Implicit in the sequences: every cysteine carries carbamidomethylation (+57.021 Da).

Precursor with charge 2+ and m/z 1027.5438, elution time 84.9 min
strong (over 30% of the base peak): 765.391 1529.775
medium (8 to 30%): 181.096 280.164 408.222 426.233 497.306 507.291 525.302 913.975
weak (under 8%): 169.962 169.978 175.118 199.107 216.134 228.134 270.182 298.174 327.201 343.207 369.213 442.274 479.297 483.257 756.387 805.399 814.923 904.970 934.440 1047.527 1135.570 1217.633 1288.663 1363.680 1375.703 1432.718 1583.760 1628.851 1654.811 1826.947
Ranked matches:
#1 AGVPTVPGSAGLIETTEEAVR - secure
PTMs: none | Elemental formula: C88H148N24O32 | Monoisotopic mass: 2053.0691 Da | Explained intensity: 87% | Backbone bonds with an ion: 11 of 20 | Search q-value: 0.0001 | Neutral mass: 2053.073 Da
Marked peaks: 175.12 -> y1, 181.10 -> internal PT-18, 199.11 -> internal PT, 228.13 -> b3, 280.16 -> internal VPT-18, 298.17 -> internal VPT, 408.22 -> b5-18, 426.23 -> b5, 483.26 -> internal PGSAGL, 497.31 -> a6, 507.29 -> b6-18, 525.30 -> b6, 756.39 -> y15-18^2+, 765.39 -> y15^2+, 805.40 -> y7, 814.92 -> y16^2+, 904.97 -> y18-18^2+, 913.98 -> y18^2+, 934.44 -> y8, 1047.53 -> y9, 1217.63 -> y11, 1288.66 -> y12, 1375.70 -> y13, 1432.72 -> y14, 1529.78 -> y15, 1628.85 -> y16, 1826.95 -> y18

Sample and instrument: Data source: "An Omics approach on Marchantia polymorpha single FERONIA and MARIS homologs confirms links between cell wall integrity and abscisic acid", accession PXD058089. Species sampled: Marchantia polymorpha. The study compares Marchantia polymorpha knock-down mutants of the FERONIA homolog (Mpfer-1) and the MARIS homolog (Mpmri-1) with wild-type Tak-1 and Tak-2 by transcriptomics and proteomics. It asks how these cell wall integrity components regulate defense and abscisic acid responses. The peptides come from proteins digested with trypsin. Recorded with HCD fragmentation (instrument: Q Exactive Plus).